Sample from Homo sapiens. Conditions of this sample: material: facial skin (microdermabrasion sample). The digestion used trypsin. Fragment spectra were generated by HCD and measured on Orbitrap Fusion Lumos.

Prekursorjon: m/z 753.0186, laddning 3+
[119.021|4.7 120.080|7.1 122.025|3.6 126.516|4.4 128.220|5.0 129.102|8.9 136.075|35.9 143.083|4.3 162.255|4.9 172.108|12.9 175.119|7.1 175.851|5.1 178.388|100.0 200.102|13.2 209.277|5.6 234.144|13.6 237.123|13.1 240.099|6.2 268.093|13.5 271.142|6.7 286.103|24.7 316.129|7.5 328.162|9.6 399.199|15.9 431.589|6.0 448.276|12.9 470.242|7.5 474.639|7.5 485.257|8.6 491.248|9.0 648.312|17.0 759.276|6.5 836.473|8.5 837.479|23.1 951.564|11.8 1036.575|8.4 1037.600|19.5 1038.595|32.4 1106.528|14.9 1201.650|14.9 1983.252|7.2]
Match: [+57.0215]-AAQAAVASYNM[+15.9949]GSNSIYYFR [35%]
Explained peaks:
- y1, 175.119
- y3, 485.257
- y4, 648.312
- y9, 1106.528
- b2, 200.102
- b3, 328.162
- b4, 399.199
- b5, 470.242
- a2, 172.108
- int AQA, 271.142
- immonium F, 120.080
- immonium Y, 136.075